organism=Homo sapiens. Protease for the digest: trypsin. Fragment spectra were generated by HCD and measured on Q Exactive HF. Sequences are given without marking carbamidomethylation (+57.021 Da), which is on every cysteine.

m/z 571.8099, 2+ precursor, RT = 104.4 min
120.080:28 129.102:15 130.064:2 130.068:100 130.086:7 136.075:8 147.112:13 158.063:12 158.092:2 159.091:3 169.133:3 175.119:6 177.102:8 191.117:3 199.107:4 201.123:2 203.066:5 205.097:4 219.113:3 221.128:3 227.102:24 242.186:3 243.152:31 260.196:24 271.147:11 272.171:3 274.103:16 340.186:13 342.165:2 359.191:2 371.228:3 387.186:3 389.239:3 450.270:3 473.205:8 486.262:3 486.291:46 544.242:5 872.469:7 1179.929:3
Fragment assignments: y1-H2O = 129.102; a1 = 130.068; y1-NH3 = 130.086; y1 = 147.112; b1 = 158.063; int(PE-CO) = 199.107; int(IS) = 201.123; int(SD) = 203.066; int(PE) = 227.102; y2-H2O = 242.186; a2 = 243.152; y2 = 260.196; b2 = 271.147; int(SDA) = 274.103; int(IPE) = 340.186; y3-H2O = 371.228; int(ISDA) = 387.186; y3 = 389.239; b4 = 473.205; y4 = 486.291; b5 = 544.242; y8 = 872.469
Candidate sequences:
* (+26)-MISDAIPELK [0.90]
PTMs: an acetaldehyde adduct on the N-terminus | Calculated mass: 1141.6053 Da | Error: -0.0 ppm | Cleavages seen: 8 of 9 | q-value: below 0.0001 | From protein: Malate dehydrogenase, mitochondrial (MDH2, P40926) | Protein's organism: Homo sapiens | Observed mass: 1141.605 Da